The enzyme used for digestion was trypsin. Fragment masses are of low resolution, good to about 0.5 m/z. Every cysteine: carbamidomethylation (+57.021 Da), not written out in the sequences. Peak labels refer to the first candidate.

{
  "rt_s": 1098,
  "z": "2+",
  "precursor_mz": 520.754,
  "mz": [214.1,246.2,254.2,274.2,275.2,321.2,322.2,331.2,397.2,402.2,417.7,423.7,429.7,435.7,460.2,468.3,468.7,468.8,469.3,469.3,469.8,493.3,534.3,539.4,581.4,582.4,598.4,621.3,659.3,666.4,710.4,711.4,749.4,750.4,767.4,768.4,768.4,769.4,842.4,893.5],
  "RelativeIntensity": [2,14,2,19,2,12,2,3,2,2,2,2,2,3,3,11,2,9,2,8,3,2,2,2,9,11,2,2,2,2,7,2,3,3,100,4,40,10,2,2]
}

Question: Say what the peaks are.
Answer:
321.2: y3
468.3: y4
581.4: y5
710.4: y6
767.4: y7
274.2: b2
331.2: b3
460.2: b4
749.4: y7-H2O
750.4: y7-NH3
246.2: a2
711.4: y6 iso1
768.4: y7 iso1

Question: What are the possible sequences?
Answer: SWGELFSSK
Confidence in the match: secure

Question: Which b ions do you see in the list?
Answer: b2, b3 and b4.

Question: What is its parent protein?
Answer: High-affinity hexose transporter HXT6 (HXT6, P39003), residues 310 to 318 (not unique: other genes encoding it, 1).

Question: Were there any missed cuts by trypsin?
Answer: No missed cleavages.